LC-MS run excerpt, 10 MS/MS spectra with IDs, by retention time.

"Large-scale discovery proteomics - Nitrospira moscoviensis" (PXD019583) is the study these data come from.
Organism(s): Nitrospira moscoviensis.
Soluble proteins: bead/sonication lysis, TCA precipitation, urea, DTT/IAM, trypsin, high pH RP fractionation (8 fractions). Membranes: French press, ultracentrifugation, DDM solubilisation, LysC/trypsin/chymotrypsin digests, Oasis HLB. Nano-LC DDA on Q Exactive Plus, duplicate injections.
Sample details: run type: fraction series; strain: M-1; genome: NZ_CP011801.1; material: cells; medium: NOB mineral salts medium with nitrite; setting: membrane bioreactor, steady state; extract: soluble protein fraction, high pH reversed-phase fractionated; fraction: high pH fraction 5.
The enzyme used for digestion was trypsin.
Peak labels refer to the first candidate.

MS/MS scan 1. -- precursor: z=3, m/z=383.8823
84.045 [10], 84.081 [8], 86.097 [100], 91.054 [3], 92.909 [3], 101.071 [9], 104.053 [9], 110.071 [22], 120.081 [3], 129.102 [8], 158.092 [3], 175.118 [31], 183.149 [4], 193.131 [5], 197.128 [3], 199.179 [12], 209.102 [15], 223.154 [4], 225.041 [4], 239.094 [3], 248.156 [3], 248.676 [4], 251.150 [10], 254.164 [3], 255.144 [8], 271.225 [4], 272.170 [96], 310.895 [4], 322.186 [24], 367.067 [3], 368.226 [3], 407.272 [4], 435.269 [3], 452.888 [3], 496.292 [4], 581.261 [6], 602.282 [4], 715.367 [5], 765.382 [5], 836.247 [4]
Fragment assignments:
imm. Q-NH3: 84.05
imm. L/I: 86.10
imm. Q: 101.07
imm. H: 110.07
y1-NH3: 158.09
y1: 175.12
a2: 199.18
AH internal: 209.10
HL-CO internal: 223.15
HL internal: 251.15
y2-NH3: 255.14
y2: 272.17
LAH internal: 322.19
a4: 407.27
b4: 435.27
y5: 602.28
y6: 715.37
Likeliest peptide: ILAHLSQDPR
Estimated confidence: strong, 90%
PTMs: none
Elemental formula: C50H84N16O15
Mass error: -4.5 ppm
Matched intensity: 78%
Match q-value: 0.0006
Order not shown by the fragments: I1-H4, S6-D8

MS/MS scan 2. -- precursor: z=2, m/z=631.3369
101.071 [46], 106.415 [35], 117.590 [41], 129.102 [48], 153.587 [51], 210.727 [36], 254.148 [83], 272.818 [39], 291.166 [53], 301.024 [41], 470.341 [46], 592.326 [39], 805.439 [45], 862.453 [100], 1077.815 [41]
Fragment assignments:
imm. Q: 101.07
y1-H2O: 129.10
b3-H2O: 254.15
y3: 291.17
y6: 592.33
y9: 805.44
y10: 862.45
Likeliest peptide: ATVQGGGVTSLGSK
Estimated confidence: strong, 90%
PTMs: none
Elemental formula: C52H92N16O20
Mass error: -6.4 ppm
Matched intensity: 56%
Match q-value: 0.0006
Order not shown by the fragments: A1-Q4, G6-V8, T9-L11, G12-K14

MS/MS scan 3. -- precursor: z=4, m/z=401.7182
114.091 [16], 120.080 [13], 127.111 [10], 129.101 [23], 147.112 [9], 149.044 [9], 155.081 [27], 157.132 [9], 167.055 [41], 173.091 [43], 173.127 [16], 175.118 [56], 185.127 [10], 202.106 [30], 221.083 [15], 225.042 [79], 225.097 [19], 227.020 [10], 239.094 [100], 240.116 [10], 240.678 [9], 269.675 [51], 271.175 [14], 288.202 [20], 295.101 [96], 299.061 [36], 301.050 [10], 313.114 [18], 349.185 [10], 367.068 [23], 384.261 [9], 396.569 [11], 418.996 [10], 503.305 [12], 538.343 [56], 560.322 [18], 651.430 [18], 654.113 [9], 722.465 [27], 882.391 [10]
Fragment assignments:
a2: 173.09
y1: 175.12
y4^2: 269.68
y2-NH3: 271.18
y2: 288.20
y3-NH3: 384.26
y10^3: 396.57
y4: 538.34
y5: 651.43
y6: 722.47
b8: 882.39
Likeliest peptide: AEESHSLQALHILR
Estimated confidence: strong, 90%
PTMs: none
Elemental formula: C69H114N22O22
Mass error: -2.6 ppm
Matched intensity: 31%
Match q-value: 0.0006
Order not shown by the fragments: A1-S4, H5-Q8, H11-I12

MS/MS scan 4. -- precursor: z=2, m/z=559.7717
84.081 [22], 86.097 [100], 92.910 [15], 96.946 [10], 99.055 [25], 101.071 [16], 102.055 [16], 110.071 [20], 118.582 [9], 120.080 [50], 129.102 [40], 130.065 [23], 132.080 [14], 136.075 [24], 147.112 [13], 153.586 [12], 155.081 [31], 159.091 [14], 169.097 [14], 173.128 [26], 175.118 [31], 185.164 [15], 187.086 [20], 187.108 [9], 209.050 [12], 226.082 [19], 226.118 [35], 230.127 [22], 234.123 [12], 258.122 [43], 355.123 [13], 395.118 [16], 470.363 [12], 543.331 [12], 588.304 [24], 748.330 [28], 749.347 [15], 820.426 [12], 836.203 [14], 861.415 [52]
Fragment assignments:
imm. L/I: 86.10
imm. E: 102.06
imm. W: 159.09
y1: 175.12
a2: 230.13
b2: 258.12
y5: 588.30
y6: 748.33
y7: 861.42
Likeliest peptide: AWLC[Carbamidomethyl]NELGR
Estimated confidence: very strong, 99%
PTMs: carbamidomethylation on C4
Elemental formula: C48H75N15O14S
Mass error: -4.5 ppm
Matched intensity: 36%
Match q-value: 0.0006
Order not shown by the fragments: A1-W2, N5-G8

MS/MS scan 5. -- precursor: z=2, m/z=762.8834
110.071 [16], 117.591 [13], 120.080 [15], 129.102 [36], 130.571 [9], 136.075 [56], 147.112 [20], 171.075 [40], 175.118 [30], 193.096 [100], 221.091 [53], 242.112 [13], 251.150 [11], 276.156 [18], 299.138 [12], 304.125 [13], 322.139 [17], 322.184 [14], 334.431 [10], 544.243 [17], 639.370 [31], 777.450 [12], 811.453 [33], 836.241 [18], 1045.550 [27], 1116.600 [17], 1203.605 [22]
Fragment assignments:
imm. H: 110.07
imm. F: 120.08
y1-H2O: 129.10
imm. Y: 136.08
y1: 147.11
a2: 193.10
b2: 221.09
HL internal: 251.15
y2: 276.16
b3-H2O: 304.13
b3: 322.14
AHL internal: 322.18
y10: 1116.60
Likeliest peptide: GYTSASFTAHLLEK
Estimated confidence: very strong, 99%
PTMs: none
Elemental formula: C69H105N17O22
Mass error: -6.4 ppm
Matched intensity: 57%
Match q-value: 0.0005
Order not shown by the fragments: G1-Y2, A5-L12

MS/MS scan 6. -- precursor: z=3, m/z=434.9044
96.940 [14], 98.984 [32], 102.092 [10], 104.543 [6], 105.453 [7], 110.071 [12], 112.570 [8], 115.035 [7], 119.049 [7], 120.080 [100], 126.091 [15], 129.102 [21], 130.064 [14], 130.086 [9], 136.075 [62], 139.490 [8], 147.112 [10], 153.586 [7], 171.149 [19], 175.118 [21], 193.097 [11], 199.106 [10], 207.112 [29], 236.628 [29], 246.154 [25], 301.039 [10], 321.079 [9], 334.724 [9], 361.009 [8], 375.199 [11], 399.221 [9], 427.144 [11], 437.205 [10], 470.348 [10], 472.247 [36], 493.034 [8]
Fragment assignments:
imm. F: 120.08
a2: 171.15
y1: 175.12
y4^2: 236.63
y2: 246.15
y3: 375.20
b4: 399.22
y4: 472.25
Likeliest peptide: VVEAITAFPEAR
Estimated confidence: strong, 90%
PTMs: none
Elemental formula: C59H95N15O18
Mass error: -5.0 ppm
Matched intensity: 40%
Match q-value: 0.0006
Order not shown by the fragments: V1-A4, I5-F8

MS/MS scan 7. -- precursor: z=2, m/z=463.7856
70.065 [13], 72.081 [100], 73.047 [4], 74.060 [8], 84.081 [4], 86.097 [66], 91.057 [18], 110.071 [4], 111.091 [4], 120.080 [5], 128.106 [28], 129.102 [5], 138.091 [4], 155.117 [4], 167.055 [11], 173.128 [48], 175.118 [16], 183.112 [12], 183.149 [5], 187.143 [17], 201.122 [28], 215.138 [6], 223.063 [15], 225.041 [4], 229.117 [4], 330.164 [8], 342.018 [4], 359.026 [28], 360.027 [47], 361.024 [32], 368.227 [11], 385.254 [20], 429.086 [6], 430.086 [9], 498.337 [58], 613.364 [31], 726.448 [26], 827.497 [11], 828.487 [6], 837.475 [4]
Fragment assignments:
imm. P: 70.07
imm. V: 72.08
imm. T: 74.06
imm. L/I: 86.10
a2: 173.13
y1: 175.12
b2-H2O: 183.11
TL-CO internal: 187.14
b2: 201.12
TL internal: 215.14
LD internal: 229.12
TLD internal: 330.16
y3-NH3: 368.23
y3: 385.25
y4: 498.34
y5: 613.36
y6: 726.45
y7: 827.50
Likeliest peptide: VTLDLPIR
Estimated confidence: very strong, 99%
PTMs: none
Elemental formula: C42H75N11O12
Mass error: -3.3 ppm
Matched intensity: 66%
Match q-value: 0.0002
Order not shown by the fragments: P6-I7

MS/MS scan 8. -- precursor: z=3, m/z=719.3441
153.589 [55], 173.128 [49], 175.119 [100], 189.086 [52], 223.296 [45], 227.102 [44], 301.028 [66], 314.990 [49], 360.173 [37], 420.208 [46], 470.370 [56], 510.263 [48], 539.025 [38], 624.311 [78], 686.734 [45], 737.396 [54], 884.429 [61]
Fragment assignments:
y1: 175.12
a2: 189.09
y4: 510.26
y5: 624.31
y6: 737.40
y7: 884.43
Likeliest peptide: SETEQAISLGNAAM[Oxidation]LNTAYR
Estimated confidence: strong, 90%
PTMs: oxidation on M14
Elemental formula: C89H146N26O34S
Mass error: -5.1 ppm
Matched intensity: 43%
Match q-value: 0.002
Order not shown by the fragments: S1-A13, T17-Y19

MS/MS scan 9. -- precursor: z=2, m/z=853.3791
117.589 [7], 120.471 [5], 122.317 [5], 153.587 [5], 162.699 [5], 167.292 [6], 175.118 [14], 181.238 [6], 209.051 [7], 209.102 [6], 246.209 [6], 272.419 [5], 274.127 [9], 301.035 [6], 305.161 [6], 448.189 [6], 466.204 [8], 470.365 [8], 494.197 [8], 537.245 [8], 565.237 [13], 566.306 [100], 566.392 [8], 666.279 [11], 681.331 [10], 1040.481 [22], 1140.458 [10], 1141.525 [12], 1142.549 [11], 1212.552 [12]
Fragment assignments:
y1: 175.12
HA internal: 209.10
y2-NH3: 305.16
a5: 466.20
b5: 494.20
b6: 565.24
y4: 566.31
b7: 666.28
y5: 681.33
y8: 1040.48
b11: 1140.46
y9: 1141.53
y10: 1212.55
Likeliest peptide: SDGPHATPFDDPFFR
Estimated confidence: strong, 90%
PTMs: none
Elemental formula: C78H104N20O24
Mass error: -5.6 ppm
Matched intensity: 67%
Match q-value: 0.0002
Order not shown by the fragments: S1-H5, P8-D10, P12-F14

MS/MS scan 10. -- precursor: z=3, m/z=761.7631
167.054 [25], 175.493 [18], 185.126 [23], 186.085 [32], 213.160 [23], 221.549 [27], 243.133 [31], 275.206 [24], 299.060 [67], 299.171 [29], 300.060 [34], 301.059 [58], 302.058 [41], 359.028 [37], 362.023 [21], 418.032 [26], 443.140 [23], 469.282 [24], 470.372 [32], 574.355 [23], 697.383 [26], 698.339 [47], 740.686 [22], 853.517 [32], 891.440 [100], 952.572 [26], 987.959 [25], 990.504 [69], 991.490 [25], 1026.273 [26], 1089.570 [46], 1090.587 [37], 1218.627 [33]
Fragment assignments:
y2: 275.21
LGQ internal: 299.17
y5: 574.36
b8: 853.52
y8: 891.44
b9: 952.57
y9: 990.50
y10: 1089.57
y11: 1218.63
Likeliest peptide: IKELALGQVLEVVSDDEGIKK
Estimated confidence: strong, 90%
PTMs: none
Elemental formula: C101H175N25O34
Mass error: -2.6 ppm
Matched intensity: 34%
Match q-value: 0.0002
Order not shown by the fragments: I1-Q8, S14-D16, E17-I19